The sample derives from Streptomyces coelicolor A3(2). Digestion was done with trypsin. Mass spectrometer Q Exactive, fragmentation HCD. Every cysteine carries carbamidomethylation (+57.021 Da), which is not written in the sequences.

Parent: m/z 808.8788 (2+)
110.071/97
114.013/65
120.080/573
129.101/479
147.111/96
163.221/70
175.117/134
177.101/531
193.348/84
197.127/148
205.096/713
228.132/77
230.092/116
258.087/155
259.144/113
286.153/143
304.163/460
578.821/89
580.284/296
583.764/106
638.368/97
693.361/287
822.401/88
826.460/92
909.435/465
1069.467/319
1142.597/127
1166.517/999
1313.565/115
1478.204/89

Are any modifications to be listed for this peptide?
No modifications to list.

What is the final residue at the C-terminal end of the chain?
R, that is, arginine.

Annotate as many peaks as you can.
ion	m/z
y1 +R	175.117
y5	580.284
y6 +I	693.361
y7 +E	822.401
y8 +S	909.435
y9 +C	1069.467
y10 +P	1166.517
y10 2+	583.764
b2 +GF	205.096
b3 +V	304.163
b3-H2O	286.153
a2	177.101
int(PC)	258.087
Imm-F	120.080

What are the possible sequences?
GFVFPCSEIYGGQR (firm)

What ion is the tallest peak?
Ion y10 is the peak at m/z 1166.517: the last 10 residues (PCSEIYGGQR), charge 1+.

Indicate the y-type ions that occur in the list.
y1, y5, y6, y7, y8, y9 and y10.

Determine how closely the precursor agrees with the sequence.
Calc. m/z 808.8799, error -1.4 ppm.

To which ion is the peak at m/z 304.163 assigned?
The ion b3 accounts for m/z 304.163: the first 3 residues (GFV), charge 1+.